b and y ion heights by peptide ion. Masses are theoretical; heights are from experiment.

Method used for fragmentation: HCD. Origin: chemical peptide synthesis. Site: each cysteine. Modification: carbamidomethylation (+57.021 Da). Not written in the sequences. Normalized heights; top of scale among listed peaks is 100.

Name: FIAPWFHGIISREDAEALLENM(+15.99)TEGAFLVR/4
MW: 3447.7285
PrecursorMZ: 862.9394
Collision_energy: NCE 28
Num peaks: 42
175.119 28 y1
261.160 42 b2
274.187 16 y2
332.197 11 b3
387.271 20 y3
446.748 2 y8 2+
520.266 5 y9 2+
534.340 30 y4
577.287 6 y10 2+
605.377 12 y5
615.329 4 b5
647.660 3 b17 3+
662.398 100 y6
713.393 2 b12 2+
756.371 3 y20 3+
762.397 7 b6
777.914 5 b13 2+
790.411 2 y14 2+
791.441 62 y7
835.428 8 b14 2+
850.767 3 y23 3+
853.090 4 b22 3+
854.932 4 y15 2+
870.946 7 b15 2+
892.489 76 y8
896.453 3 y24 3+
899.456 9 b7
935.468 22 b16 2+
956.478 4 b8
970.986 77 b17 2+
972.473 24 b26 3+
1007.503 3 y26 3+
1027.528 68 b18 2+
1039.524 13 y9
1063.533 4 y28 3+
1069.562 4 b9
1084.070 26 b19 2+
1148.592 25 b20 2+
1153.567 11 y10
1190.594 3 y21 2+
1205.613 13 b21 2+
1282.610 5 y11

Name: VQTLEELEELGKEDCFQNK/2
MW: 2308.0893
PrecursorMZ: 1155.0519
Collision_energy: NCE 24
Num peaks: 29
228.134 26 b2
261.156 30 y2
329.182 22 b3
389.214 11 y3
442.266 11 b4
536.283 19 y4
571.309 13 b5
696.313 61 y5
700.351 22 b6
811.340 31 y6
813.435 21 b7
934.423 17 y15 2+
940.383 37 y7
942.478 34 b8
990.965 15 y16 2+
1024.978 10 b17 2+
1041.488 50 y17 2+
1068.478 21 y8
1071.520 44 b9
1125.499 100 y9
1184.604 25 b10
1238.583 38 y10
1241.626 13 b11
1367.626 42 y11
1496.669 37 y12
1498.764 19 b13
1609.753 27 y13
1613.791 21 b14
1738.795 17 y14

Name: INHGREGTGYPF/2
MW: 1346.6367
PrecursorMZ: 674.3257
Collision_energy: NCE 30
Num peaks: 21
166.086 1 y1
228.134 2 b2
263.139 100 y2
365.193 3 b3
426.202 3 y3
433.217 1 b8 2+
461.728 10 b9 2+
543.260 12 b10 2+
560.762 10 y10 2+
578.316 1 b5
591.786 2 b11 2+
617.784 3 y11 2+
707.358 1 b6
764.380 1 b7
865.427 2 b8
922.449 15 b9
926.437 1 y8
983.458 11 y9
1085.512 45 b10
1120.517 8 y10
1234.560 1 y11

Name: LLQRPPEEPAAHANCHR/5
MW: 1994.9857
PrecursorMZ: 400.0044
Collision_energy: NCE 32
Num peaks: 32
175.119 43 y1
227.175 9 b2
236.608 1 y3 2+
256.171 1 b4 2+
265.454 2 y6 3+
293.629 2 y4 2+
304.698 1 b5 2+
312.178 14 y2
329.148 4 y5 2+
345.163 14 y9 3+
397.677 76 y6 2+
433.196 30 y7 2+
463.542 2 y12 3+
468.714 29 y8 2+
472.209 14 y3
482.267 2 b8 2+
495.893 3 y13 3+
511.335 2 b4
517.241 60 y9 2+
547.927 8 y14 3+
562.279 2 b15 3+
581.762 2 y10 2+
586.251 49 y4
590.613 12 y15 3+
657.289 100 y5
694.810 6 y12 2+
743.336 7 y13 2+
794.347 34 y6
865.385 16 y7
936.422 9 y8
963.526 1 b8
1033.474 5 y9

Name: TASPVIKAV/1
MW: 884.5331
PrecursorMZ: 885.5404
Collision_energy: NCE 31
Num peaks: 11
173.092 7 b2
260.124 23 b3
317.218 75 y3
357.177 20 b4
430.302 30 y4
456.245 100 b5
569.329 52 b6
626.424 36 y6
697.424 13 b7
713.456 8 y7
768.461 52 b8

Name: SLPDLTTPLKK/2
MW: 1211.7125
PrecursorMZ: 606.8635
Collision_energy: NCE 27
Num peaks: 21
147.113 1 y1
201.123 5 b2
275.208 1 y2
298.176 1 b3
388.292 1 y3
400.766 1 y7 2+
413.203 1 b4
458.279 1 y8 2+
485.345 3 y4
506.806 100 y9 2+
526.287 1 b5
563.348 1 y10 2+
586.392 2 y5
627.335 1 b6
687.440 4 y6
728.383 1 b7
800.524 3 y7
915.551 3 y8
938.519 1 b9
1012.604 12 y9
1066.614 1 b10

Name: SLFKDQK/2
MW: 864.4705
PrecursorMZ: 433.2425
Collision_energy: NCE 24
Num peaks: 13
147.113 10 y1
201.123 35 b2
275.171 45 y2
333.184 23 y5 2+
348.192 4 b3
389.727 12 y6 2+
390.198 11 y3
476.287 5 b4
518.293 18 y4
591.314 85 b5
665.362 100 y5
719.372 5 b6
778.446 1 y6

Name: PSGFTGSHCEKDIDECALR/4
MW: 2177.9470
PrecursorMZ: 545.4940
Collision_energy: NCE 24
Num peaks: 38
175.119 6 y1
185.092 15 b2
242.114 1 b3
260.139 3 y4 2+
288.203 4 y2
324.660 1 y5 2+
359.240 10 y3
382.174 3 y6 2+
386.175 6 b8 2+
435.184 3 b12 3+
438.716 2 y7 2+
466.190 2 b9 2+
472.879 8 b13 3+
490.230 1 b5
496.229 2 y8 2+
511.221 21 b14 3+
515.898 7 y12 3+
519.271 20 y4
544.908 8 y13 3+
554.235 12 b15 3+
563.915 3 y14 3+
594.759 3 b11 2+
597.598 9 y15 3+
607.579 4 b16 3+
624.798 2 y10 2+
646.621 5 y16 3+
648.313 18 y5
652.272 6 b12 2+
665.628 52 y17 3+
694.639 100 y18 3+
704.813 16 y11 2+
708.814 2 b13 2+
763.340 14 y6
766.328 3 b14 2+
773.343 3 y12 2+
845.370 7 y14 2+
895.893 7 y15 2+
991.451 2 y8

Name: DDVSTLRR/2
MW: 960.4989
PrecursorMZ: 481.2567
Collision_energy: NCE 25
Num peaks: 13
175.119 9 y1
231.061 4 b2
273.180 1 y4 2+
316.696 3 y5 2+
330.130 2 b3
331.220 1 y2
366.230 100 y6 2+
417.162 1 b4
423.743 46 y7 2+
444.304 1 y3
545.352 1 y4
632.384 3 y5
787.394 6 b7

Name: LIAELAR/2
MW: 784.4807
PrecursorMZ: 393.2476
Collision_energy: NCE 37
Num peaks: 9
175.119 37 y1
227.175 9 b2
246.156 6 y2
298.213 1 b3
359.240 25 y3
427.255 1 b4
488.283 13 y4
559.320 100 y5
672.404 15 y6

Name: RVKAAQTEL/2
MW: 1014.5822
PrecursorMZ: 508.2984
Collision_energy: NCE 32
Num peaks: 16
132.102 17 y1
256.177 12 b2
261.145 8 y2
263.677 3 b5 2+
327.706 11 b6 2+
362.192 14 y3
378.230 28 b7 2+
384.272 16 b3
442.751 75 b8 2+
455.309 15 b4
526.346 35 b5
561.288 1 y5
654.405 100 b6
755.452 31 b7
760.420 3 y7
884.495 23 b8

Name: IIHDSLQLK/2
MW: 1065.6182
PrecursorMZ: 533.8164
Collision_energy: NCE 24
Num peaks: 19
147.113 3 y1
227.175 6 b2
260.197 2 y2
364.234 8 b3
388.255 1 y3
404.222 1 b7 2+
420.732 100 y7 2+
460.764 1 b8 2+
477.274 16 y8 2+
479.261 2 b4
501.340 1 y4
566.293 1 b5
588.372 4 y5
679.377 1 b6
703.398 11 y6
807.436 3 b7
840.457 25 y7
920.520 2 b8
953.541 1 y8